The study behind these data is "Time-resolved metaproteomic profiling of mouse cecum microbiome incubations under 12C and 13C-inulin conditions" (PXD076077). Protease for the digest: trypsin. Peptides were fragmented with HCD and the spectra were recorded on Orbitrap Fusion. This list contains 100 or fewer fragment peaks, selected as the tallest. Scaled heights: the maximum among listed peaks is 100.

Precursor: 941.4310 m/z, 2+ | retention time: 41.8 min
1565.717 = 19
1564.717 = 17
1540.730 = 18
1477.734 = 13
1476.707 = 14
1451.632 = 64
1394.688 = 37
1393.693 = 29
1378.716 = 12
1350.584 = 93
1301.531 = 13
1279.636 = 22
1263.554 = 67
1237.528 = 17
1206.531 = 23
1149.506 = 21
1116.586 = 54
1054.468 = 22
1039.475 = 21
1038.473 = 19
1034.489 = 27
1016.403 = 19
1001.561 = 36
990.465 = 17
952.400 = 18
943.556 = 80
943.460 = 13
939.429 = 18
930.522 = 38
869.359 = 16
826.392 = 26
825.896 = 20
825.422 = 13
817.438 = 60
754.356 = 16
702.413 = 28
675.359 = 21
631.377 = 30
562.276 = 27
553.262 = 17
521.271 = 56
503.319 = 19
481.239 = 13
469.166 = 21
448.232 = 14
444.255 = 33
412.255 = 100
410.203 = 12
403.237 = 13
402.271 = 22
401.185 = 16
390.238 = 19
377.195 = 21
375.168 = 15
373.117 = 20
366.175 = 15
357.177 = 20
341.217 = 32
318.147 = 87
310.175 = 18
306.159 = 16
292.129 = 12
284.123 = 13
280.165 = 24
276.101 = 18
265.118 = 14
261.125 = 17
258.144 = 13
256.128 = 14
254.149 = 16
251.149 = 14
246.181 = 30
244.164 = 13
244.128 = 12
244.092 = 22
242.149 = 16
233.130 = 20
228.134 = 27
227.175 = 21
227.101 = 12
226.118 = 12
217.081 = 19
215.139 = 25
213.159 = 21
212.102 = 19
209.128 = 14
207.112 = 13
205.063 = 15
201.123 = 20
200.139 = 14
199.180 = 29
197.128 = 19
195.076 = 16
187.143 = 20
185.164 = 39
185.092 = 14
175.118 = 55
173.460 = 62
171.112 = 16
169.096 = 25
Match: IGM[Oxidation]LTSGGDC[Carbamidomethyl]QALNAAMR [confident]
Modifications: oxidation on M3 and carbamidomethylation on C10
Chemical formula: C74H128N24O27S3
Calculated mass: 1880.8543 Da
Precursor error: -3.6 ppm
Share of listed intensity explained: 24%
Marked peaks: 175.12 = y1; 306.16 = y2; 377.20 = y3; 448.23 = y4; 562.28 = y5; 675.36 = y6; 1034.49 = y9; 1149.51 = y10; 1206.53 = y11; 1263.55 = y12; 1350.58 = y13; 1451.63 = y14; 1564.72 = y15; 171.11 = b2; 318.15 = b3; 254.15 = b3-64; 1565.72 = y15 iso1